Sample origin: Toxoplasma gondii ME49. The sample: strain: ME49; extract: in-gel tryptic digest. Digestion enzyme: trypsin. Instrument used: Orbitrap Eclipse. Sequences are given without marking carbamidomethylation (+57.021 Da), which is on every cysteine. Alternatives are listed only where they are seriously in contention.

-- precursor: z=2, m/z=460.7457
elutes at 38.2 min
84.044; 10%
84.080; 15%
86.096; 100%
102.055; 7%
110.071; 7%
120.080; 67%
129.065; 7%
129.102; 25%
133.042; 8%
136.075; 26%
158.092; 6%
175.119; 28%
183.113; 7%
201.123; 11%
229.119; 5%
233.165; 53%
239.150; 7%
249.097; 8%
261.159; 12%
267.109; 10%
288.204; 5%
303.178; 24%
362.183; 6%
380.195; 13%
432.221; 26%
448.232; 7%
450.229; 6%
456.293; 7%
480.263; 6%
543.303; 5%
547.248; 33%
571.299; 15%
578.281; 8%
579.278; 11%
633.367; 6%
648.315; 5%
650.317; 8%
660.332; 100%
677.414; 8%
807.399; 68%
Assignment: IFLDEQR (99%)
Modified residues: none
Formula: C41H65N11O13
Calculated monoisotopic mass: 919.4763 Da
Error: +0.6 ppm
Bonds covered: 6 of 6
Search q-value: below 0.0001
Protein: MA3 domain-containing protein (TGME49_286750, A0A125YUI4)
Organism: Toxoplasma gondii
Order not shown by the fragments: none
Marked peaks: immonium L/I = 86.096 | y5 = 660.332 | y6 = 807.399 | immonium F = 120.080 | a2 = 233.165 | y4 = 547.248 | y1 = 175.119 | y3 = 432.221 | y2 = 303.178 | b2 = 261.159 | internal LD-CO = 201.123 | immonium E-H2O = 84.044 | immonium E = 102.055 | y1-NH3 = 158.092 | internal LD = 229.119